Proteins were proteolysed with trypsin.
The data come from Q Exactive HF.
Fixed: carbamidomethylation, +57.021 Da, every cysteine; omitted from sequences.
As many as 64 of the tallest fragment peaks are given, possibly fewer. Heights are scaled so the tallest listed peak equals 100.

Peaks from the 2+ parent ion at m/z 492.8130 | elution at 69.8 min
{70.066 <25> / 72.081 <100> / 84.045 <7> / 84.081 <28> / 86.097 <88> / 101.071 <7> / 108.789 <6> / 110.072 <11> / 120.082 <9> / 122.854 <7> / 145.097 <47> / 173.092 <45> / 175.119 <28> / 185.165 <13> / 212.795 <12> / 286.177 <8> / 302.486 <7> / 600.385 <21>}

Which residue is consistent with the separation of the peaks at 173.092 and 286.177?
The gap is 113.085, which matches leucine or isoleucine (L/I), residue mass 113.084.

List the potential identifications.
TALVLQALR
Estimated confidence: 98%

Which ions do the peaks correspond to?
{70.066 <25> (none) / 72.081 <100> (immonium V) / 84.045 <7> (immonium Q-NH3) / 84.081 <28> (none) / 86.097 <88> (immonium L/I) / 101.071 <7> (immonium Q) / 108.789 <6> (none) / 110.072 <11> (none) / 120.082 <9> (none) / 122.854 <7> (none) / 145.097 <47> (a2) / 173.092 <45> (b2) / 175.119 <28> (y1) / 185.165 <13> (none) / 212.795 <12> (none) / 286.177 <8> (b3) / 302.486 <7> (none) / 600.385 <21> (y5)}